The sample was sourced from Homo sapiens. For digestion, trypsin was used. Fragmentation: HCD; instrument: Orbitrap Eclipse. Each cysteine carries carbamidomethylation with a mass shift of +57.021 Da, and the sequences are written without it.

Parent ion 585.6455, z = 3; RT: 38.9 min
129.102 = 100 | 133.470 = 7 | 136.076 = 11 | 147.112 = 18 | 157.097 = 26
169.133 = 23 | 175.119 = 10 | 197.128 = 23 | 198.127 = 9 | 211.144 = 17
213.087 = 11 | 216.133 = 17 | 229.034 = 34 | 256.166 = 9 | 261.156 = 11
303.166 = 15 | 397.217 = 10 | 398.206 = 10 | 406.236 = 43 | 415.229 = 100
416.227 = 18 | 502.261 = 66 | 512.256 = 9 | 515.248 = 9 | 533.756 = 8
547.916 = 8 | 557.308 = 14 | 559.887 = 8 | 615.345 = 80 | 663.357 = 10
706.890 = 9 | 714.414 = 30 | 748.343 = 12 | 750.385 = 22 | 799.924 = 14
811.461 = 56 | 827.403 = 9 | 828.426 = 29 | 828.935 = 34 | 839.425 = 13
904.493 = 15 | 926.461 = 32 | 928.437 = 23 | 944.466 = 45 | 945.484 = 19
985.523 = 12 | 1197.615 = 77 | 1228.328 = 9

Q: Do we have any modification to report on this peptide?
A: None.

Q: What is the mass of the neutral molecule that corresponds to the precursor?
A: The neutral mass is 1753.915 Da, from (m/z − 1.00728) × 3.

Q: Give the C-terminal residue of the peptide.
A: Lysine, written K.

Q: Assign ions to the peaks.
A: 415.229 y4, 129.102 a2, 615.345 y6, 1197.615 y12, 502.261 y5, 811.461 y8, 944.466 b10, 406.236 y8^2, 926.461 b10-18, 714.414 y7, 828.426 y17^2, 157.097 b2, 169.133 int PV-28, 197.128 int PV, 750.385 y15^2, 147.112 y1, 216.133 int SK, 303.166 int SSK, 799.924 y16^2, 839.425 b9-18, 985.523 y10, 261.156 y2, 213.087 int PD, 397.217 y4-18, 663.357 y13^2, 398.206 y4-17, 512.256 b11-18^2, 256.166 b3

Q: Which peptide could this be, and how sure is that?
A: VGVSSKPDSSPVLSPGNK (very strong, 99%)